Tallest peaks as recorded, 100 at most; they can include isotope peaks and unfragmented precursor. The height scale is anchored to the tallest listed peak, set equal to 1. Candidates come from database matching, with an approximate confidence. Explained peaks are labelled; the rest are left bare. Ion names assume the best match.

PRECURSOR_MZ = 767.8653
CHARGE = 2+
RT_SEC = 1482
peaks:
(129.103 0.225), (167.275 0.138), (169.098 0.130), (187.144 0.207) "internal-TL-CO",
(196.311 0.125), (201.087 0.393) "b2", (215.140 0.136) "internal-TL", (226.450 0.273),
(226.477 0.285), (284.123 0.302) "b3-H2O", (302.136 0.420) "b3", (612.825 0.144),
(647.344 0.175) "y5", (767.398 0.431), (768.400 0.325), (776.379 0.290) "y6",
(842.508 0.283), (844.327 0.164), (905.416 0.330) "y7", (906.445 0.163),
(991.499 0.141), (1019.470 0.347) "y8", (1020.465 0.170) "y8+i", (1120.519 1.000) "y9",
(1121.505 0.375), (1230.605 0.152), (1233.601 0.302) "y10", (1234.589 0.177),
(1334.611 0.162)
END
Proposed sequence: AETLTNEETEELR (99%)
Modifications: none; Formula: C62H103N17O28; Calculated mass: 1533.7158 Da; Mass error: +0.1 ppm; Share of listed intensity explained: 52%; Cleavages seen: 7 of 12; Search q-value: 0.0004; Measured neutral mass: 1533.716 Da; Residues whose order the peaks leave open: A1-E2, T9-R13

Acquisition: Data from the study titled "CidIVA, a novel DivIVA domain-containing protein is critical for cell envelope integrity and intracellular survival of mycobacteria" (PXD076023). The sample: organism: Mycobacterium smegmatis; material: cell lysate immunoprecipitate; treatment: anti-FLAG pull-down; time: 12 h growth. Digest: trypsin. Which instrument and fragmentation? orbitrap and HCD.